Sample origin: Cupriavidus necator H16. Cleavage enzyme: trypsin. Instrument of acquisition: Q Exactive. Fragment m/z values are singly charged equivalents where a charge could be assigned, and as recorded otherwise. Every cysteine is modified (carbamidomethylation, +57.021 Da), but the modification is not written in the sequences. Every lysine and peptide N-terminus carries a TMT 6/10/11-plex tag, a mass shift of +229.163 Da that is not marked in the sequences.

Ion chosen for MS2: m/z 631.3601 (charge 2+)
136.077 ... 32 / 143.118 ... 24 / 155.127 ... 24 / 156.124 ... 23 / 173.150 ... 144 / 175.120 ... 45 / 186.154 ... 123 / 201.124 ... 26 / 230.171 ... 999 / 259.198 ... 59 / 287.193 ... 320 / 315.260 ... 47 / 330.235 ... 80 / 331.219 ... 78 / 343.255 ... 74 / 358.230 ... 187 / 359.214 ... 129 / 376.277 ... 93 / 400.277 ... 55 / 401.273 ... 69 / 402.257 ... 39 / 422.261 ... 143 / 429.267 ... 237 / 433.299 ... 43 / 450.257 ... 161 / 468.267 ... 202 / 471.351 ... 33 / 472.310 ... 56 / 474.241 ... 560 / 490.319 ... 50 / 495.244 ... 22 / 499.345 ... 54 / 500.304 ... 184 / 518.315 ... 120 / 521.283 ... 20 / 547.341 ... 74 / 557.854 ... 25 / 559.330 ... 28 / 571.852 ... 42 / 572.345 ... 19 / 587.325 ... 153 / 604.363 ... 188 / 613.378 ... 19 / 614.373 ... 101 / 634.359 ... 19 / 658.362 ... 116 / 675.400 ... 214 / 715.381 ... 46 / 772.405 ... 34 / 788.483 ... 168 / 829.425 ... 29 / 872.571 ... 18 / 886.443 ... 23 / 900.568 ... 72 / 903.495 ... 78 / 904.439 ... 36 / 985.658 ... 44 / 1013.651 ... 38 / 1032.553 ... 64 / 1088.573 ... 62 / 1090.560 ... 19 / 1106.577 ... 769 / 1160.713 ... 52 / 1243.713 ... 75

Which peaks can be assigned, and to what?
230.171 = intact tag | 331.219 = a1 | 359.214 = b1 | 376.277 = y1 | 433.299 = y2 | 472.310 = y3-H2O | 474.241 = b2 | 490.319 = y3 | 547.341 = y4 | 559.330 = a3 | 587.325 = b3 | 604.363 = y5 | 658.362 = b4 | 675.400 = y6 | 715.381 = b5 | 772.405 = b6 | 788.483 = y7 | 829.425 = b7 | 886.443 = b8

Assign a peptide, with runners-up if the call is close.
EDIAGGGGK, probability 0.99

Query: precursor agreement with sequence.
The calculated m/z equals 631.3613; accordingly, the error equals -1.8 ppm.

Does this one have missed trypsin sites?
The peptide contains none.

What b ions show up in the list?
b1, b2, b3, b4, b5, b6, b7 and b8.

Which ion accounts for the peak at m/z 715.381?
Ion b5 is the peak at m/z 715.381: the first 5 residues (EDIAG), charge 1+.